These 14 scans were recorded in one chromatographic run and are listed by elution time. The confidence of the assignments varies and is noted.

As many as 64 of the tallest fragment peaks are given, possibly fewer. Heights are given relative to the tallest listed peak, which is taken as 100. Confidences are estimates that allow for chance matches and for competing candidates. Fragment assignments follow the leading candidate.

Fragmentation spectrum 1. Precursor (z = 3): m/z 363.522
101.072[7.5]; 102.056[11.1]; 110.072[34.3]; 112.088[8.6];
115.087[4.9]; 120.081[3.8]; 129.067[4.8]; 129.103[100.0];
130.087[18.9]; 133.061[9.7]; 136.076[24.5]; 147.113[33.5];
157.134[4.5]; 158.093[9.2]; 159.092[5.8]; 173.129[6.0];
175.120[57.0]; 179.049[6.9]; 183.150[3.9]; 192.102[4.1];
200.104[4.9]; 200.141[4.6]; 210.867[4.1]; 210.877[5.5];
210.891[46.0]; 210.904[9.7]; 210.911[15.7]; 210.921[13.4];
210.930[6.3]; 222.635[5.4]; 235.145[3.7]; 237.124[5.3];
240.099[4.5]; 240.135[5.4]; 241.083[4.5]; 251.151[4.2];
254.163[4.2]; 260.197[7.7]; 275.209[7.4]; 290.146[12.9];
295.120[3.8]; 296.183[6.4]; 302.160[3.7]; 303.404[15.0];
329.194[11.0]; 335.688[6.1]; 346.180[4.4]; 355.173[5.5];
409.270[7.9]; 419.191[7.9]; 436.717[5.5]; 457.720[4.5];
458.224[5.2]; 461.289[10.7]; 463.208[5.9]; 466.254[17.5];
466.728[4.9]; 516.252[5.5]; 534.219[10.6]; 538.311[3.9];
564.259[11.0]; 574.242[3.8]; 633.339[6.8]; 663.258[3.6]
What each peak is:
m/z 175.12: y1 +R
m/z 290.15: y2 +D
m/z 419.19: y3 +E
m/z 534.22: y4 +D
m/z 663.26: y5 +E
m/z 466.73: y7^2 +RL
m/z 335.69: b5^2
m/z 457.72: b7^2 +ED
m/z 158.09: y1-NH3
m/z 296.18: b2-NH3
m/z 409.27: b3-NH3
m/z 538.31: b4-NH3
m/z 102.06: imm E
m/z 112.09: imm R-NH3
m/z 458.22: b7^2 iso1
Possible sequences:
- RRLEDEDR [95%]
Share of listed intensity explained: 23%; Source protein: Paramyosin, long form (Prm, P35415); Organism: Drosophila melanogaster; Measured neutral mass: 1087.544 Da

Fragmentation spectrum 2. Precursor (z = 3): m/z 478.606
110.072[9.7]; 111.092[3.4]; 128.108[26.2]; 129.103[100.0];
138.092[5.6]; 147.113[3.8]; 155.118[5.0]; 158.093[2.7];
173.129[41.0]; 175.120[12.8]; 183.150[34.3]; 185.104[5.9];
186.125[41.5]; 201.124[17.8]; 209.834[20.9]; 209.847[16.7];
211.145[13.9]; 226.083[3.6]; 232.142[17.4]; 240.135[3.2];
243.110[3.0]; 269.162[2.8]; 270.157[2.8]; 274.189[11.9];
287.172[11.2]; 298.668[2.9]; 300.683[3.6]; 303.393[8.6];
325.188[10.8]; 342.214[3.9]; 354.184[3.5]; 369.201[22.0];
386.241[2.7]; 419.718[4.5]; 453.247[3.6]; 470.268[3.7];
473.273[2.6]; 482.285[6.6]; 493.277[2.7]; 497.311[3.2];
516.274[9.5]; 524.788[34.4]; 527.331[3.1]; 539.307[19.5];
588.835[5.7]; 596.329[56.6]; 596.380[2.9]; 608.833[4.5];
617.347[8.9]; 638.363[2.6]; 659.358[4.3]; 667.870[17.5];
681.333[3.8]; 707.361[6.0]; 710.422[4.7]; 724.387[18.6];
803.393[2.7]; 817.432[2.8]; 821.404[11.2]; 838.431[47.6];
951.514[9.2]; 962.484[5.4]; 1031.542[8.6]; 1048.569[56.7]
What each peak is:
m/z 147.11: y1 +K
m/z 951.51: y9
m/z 1048.57: y10 +P
m/z 524.79: y10^2
m/z 186.13: b2 +GK
m/z 287.17: b3 +T
m/z 386.24: b4 +V
m/z 129.10: y1-H2O
m/z 1031.54: y10-NH3
m/z 516.27: y10-NH3^2
m/z 269.16: b3-H2O
Possible sequences:
- GKTVPSTLEGFAVK [45%]
Measured neutral mass: 1432.796 Da

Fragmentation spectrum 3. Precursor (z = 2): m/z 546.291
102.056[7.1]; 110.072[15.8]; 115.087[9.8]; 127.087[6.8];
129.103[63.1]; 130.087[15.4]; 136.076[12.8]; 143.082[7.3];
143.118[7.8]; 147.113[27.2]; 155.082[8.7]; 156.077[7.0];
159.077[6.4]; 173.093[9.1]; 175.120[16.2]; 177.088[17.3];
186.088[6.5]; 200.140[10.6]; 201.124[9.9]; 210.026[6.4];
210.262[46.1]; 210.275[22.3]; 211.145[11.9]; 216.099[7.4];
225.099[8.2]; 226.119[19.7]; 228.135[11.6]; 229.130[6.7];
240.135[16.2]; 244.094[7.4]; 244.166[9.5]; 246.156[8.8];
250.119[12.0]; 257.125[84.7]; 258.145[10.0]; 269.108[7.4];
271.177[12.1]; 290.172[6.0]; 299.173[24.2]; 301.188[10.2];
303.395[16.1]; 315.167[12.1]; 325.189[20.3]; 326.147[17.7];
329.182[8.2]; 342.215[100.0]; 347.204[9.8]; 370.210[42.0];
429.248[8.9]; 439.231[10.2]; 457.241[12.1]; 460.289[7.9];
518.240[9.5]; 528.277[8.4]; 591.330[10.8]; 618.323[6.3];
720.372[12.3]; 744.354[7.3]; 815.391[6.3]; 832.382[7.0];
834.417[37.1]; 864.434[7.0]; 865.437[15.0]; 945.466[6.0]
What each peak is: no ion series assigned
Possible sequences: unidentified
Measured neutral mass: 1090.567 Da

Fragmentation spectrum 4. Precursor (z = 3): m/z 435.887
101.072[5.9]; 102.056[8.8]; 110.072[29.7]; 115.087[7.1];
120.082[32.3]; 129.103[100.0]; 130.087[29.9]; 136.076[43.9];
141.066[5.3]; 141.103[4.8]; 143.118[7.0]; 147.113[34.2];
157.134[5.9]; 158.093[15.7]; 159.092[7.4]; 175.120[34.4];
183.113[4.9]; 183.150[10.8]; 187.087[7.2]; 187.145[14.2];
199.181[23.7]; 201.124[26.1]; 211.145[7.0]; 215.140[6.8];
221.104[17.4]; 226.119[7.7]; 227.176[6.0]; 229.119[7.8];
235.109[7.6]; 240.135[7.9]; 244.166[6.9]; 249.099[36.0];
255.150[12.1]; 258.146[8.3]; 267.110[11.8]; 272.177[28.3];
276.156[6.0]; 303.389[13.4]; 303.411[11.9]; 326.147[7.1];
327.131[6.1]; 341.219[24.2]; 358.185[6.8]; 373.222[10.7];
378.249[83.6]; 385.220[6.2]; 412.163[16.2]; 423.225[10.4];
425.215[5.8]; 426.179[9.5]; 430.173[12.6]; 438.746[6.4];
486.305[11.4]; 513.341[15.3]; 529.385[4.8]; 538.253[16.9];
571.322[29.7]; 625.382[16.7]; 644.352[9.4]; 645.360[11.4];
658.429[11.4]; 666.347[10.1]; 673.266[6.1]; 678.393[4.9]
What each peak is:
m/z 147.11: y1 +K
m/z 276.16: y2 +E
m/z 423.23: y3 +F
m/z 538.25: y4 +D
m/z 666.35: y5 +K
m/z 438.75: y7^2 +PL
m/z 267.11: b2 +EH
m/z 430.17: b3 +Y
m/z 129.10: y1-H2O
m/z 130.09: y1-NH3
m/z 258.15: y2-H2O
m/z 249.10: b2-H2O
m/z 412.16: b3-H2O
m/z 102.06: a1
m/z 110.07: imm H
m/z 120.08: imm F
m/z 136.08: imm Y
Possible sequences:
- EHYPLKDFEK [98%]
Share of listed intensity explained: 41%; Source protein: 2-oxoisovalerate dehydrogenase subunit alpha (Bckdha, Q9VHB8); Organism: Drosophila melanogaster; Measured neutral mass: 1304.639 Da

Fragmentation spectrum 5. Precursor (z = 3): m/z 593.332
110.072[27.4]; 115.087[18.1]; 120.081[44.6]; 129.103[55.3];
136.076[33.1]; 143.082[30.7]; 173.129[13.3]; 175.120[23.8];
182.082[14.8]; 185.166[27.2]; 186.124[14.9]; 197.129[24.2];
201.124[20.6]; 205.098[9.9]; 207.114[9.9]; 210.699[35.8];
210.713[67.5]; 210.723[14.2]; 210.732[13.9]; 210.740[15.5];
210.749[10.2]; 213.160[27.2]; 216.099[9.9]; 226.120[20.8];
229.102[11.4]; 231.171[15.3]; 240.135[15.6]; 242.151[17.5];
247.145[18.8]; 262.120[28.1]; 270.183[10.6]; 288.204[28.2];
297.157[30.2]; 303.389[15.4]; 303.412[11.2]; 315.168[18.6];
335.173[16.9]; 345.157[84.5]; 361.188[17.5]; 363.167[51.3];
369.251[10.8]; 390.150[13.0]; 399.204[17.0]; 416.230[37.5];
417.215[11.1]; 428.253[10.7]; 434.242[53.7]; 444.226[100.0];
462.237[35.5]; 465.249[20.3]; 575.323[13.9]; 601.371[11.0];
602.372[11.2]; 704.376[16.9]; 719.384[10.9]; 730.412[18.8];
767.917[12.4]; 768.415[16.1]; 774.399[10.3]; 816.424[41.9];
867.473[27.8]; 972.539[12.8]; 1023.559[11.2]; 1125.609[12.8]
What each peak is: no ion series assigned
Possible sequences: unassigned
Measured neutral mass: 1776.974 Da

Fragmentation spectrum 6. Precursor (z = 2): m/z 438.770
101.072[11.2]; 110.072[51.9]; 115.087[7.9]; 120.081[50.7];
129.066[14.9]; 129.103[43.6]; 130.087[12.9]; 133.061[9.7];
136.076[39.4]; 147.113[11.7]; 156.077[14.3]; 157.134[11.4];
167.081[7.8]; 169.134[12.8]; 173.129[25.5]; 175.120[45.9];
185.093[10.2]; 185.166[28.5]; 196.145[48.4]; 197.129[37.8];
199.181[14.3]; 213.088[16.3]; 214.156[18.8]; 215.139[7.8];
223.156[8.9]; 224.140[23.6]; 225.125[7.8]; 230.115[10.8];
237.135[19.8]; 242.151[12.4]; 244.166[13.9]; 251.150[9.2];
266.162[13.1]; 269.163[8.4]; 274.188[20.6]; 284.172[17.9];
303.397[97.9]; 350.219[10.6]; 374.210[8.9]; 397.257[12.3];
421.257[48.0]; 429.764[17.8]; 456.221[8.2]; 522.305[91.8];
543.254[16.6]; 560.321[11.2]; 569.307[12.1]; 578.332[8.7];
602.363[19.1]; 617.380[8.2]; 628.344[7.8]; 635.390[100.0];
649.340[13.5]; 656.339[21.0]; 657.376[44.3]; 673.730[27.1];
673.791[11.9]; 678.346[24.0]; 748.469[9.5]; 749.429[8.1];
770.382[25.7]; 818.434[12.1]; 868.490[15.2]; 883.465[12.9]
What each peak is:
m/z 175.12: y1 +R
m/z 274.19: y2 +V
m/z 421.26: y3 +F
m/z 522.31: y4 +T
m/z 635.39: y5 +L
m/z 748.47: y6 +L
m/z 242.15: b2 +QL
m/z 617.38: y5-H2O
m/z 224.14: b2-H2O
m/z 225.13: b2-NH3
m/z 101.07: a1
m/z 214.16: a2
m/z 429.76: prec-H2O^2
m/z 120.08: imm F
Possible sequences:
- QLLTFVR [98%]
Share of listed intensity explained: 33%; Source protein: RE45108p (Dmel\CG4611, Q9VRJ7); Organism: Drosophila melanogaster; Measured neutral mass: 875.525 Da

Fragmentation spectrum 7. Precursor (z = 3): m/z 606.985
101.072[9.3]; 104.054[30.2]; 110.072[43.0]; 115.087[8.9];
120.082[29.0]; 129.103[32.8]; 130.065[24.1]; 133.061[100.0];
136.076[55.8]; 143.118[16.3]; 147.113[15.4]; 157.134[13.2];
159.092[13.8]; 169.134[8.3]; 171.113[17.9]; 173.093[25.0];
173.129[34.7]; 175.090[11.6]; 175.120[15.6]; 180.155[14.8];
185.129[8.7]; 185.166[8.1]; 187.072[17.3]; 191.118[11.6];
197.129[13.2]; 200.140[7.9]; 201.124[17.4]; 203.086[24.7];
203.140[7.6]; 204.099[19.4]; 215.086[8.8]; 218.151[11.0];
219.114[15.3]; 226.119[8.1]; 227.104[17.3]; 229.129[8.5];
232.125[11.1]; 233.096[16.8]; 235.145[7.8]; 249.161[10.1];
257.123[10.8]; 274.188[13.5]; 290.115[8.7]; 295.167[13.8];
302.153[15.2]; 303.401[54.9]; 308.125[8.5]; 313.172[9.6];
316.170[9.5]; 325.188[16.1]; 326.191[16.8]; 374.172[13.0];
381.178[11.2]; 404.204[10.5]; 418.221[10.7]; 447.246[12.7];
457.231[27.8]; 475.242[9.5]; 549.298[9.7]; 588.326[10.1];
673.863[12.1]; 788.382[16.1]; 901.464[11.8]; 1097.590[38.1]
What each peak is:
m/z 175.12: y1 +R
m/z 788.38: y7
m/z 901.46: y8 +I
m/z 1097.59: y10 +PV
m/z 549.30: y10^2
m/z 203.09: b2 +MA
m/z 316.17: b3 +L
m/z 175.09: a2
m/z 257.12: int. GAQ
m/z 290.12: int. YGS-H2O
m/z 308.13: int. YGS
m/z 101.07: imm Q
m/z 104.05: imm M
m/z 110.07: imm H
m/z 136.08: imm Y
Possible sequences:
- MALYGSVPVIYGHGAQR [80%]
Measured neutral mass: 1817.933 Da

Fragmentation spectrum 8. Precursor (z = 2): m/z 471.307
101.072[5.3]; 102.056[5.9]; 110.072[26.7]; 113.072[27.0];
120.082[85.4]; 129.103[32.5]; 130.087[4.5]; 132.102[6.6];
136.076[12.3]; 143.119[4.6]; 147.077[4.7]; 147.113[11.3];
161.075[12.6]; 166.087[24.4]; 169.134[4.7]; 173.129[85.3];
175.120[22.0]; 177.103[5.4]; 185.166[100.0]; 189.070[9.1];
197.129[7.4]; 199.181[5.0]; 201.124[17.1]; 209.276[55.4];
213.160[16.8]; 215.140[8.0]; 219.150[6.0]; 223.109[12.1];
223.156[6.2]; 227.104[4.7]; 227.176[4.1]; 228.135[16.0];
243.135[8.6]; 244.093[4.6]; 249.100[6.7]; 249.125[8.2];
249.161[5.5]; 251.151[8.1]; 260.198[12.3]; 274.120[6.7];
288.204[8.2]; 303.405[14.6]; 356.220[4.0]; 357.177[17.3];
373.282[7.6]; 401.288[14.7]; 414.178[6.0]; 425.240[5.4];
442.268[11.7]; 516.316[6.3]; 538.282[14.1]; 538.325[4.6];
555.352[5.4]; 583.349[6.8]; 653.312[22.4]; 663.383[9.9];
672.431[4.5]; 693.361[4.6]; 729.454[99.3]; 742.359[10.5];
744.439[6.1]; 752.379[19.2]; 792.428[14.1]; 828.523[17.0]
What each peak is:
m/z 147.11: y1 +K
m/z 260.20: y2 +L
m/z 373.28: y3 +I
m/z 729.45: y7
m/z 828.52: y8 +V
m/z 213.16: b2 +LV
m/z 129.10: y1-H2O
m/z 130.09: y1-NH3
m/z 555.35: y5-H2O
m/z 185.17: a2
m/z 357.18: int. VGEA
m/z 102.06: imm E
Possible sequences:
- LVVGEAILK [80%]
Measured neutral mass: 940.599 Da

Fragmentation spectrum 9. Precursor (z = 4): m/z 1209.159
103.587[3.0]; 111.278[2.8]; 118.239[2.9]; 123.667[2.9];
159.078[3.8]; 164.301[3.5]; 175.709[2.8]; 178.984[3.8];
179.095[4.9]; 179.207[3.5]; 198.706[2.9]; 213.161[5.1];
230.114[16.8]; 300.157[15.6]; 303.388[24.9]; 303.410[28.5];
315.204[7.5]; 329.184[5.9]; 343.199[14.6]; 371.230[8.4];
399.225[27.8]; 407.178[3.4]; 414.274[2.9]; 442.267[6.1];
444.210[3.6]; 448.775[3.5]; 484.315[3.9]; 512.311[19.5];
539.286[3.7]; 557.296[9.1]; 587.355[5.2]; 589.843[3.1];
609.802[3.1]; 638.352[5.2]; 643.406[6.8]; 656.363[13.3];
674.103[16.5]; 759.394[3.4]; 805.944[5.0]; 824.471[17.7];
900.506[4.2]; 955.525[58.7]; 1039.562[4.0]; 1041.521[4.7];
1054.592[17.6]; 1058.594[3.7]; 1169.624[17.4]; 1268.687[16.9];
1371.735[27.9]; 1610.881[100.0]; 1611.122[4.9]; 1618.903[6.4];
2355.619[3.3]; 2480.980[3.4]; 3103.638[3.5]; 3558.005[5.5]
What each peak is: no ion series assigned
Possible sequences: not identified
Measured neutral mass: 4832.607 Da

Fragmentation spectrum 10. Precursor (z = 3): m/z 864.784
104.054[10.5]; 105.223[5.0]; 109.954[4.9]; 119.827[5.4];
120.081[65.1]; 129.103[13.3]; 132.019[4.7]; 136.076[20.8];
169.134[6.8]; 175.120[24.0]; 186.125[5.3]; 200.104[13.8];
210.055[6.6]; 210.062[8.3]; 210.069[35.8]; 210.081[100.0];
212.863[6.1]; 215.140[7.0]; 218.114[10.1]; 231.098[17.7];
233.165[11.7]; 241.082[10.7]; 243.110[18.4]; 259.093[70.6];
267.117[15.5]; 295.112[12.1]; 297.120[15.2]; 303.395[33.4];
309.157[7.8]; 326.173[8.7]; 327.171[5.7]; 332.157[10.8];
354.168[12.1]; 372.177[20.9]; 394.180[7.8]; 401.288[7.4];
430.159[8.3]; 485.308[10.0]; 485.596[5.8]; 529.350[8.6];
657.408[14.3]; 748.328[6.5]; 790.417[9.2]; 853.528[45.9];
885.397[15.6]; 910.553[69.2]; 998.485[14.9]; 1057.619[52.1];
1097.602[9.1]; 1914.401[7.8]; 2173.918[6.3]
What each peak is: no ion series assigned
Possible sequences: unassigned
Measured neutral mass: 2591.330 Da

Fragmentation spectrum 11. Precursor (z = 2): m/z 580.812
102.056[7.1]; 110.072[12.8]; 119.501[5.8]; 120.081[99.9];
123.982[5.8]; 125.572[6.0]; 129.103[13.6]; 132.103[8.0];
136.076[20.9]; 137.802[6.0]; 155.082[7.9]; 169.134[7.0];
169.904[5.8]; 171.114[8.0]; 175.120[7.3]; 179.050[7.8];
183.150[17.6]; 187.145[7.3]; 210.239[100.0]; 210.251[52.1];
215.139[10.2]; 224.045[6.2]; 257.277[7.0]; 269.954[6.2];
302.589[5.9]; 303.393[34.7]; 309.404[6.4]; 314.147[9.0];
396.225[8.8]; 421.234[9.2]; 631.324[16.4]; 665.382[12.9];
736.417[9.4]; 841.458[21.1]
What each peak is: no ion series assigned
Possible sequences: unidentified
Measured neutral mass: 1159.609 Da

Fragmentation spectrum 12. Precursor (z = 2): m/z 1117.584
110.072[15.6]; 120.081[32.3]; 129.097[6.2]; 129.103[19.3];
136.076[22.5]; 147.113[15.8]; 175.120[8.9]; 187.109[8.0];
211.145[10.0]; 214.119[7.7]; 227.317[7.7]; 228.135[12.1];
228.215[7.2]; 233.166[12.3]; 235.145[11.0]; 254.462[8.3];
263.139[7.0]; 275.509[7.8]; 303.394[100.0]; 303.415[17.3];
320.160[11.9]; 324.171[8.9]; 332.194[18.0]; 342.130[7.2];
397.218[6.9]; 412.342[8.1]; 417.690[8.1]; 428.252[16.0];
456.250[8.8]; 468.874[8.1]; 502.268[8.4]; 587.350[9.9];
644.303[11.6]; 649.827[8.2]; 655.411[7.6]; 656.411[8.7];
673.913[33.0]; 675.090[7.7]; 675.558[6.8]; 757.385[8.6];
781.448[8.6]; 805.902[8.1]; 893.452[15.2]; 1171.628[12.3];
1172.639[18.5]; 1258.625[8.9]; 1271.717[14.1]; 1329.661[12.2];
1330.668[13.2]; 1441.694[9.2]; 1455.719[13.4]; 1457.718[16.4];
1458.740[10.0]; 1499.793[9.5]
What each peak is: no ion series assigned
Possible sequences: none found
Measured neutral mass: 2233.153 Da

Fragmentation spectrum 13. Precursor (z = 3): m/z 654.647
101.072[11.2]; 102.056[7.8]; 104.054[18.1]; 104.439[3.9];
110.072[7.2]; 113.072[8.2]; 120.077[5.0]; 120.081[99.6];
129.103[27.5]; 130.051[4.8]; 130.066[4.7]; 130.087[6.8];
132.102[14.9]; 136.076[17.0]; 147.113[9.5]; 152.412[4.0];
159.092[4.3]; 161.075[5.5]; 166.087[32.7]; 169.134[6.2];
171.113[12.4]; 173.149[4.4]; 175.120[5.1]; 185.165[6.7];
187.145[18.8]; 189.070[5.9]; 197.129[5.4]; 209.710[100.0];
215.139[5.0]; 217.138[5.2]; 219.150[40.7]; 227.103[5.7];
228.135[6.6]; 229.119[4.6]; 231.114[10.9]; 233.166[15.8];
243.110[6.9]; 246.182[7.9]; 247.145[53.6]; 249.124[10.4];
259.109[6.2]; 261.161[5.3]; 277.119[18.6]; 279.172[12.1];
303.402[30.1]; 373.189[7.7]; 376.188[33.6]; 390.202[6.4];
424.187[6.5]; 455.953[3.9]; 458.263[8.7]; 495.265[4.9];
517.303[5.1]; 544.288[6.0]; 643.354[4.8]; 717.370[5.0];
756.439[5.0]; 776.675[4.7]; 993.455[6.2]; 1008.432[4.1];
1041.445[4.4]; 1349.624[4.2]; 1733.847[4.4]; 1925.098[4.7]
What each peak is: no ion series assigned
Possible sequences: unassigned
Measured neutral mass: 1960.919 Da

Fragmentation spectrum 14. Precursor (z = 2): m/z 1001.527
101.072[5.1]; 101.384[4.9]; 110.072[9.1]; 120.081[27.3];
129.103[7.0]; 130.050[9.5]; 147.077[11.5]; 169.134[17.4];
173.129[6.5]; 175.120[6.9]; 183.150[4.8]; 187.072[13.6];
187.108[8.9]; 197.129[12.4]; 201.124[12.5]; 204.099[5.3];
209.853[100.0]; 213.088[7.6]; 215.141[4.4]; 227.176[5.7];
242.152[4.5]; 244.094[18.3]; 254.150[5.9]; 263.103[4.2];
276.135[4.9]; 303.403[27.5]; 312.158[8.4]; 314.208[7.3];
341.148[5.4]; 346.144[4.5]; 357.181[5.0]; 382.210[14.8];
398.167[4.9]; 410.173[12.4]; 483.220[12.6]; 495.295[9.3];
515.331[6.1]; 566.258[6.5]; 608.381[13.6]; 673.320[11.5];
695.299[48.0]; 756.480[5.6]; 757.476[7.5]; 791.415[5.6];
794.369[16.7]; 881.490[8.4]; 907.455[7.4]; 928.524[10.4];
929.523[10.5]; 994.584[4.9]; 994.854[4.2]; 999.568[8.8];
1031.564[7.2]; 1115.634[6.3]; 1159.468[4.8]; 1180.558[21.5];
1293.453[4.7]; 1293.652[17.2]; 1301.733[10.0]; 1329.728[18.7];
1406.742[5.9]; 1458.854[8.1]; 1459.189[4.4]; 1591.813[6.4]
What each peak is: no ion series assigned
Possible sequences: no reliable match
Measured neutral mass: 2001.039 Da

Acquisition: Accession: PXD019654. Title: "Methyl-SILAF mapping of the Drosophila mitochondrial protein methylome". In terms of species, the sample is from Drosophila melanogaster. Protease: trypsin. The technique used to fragment the peptides was HCD.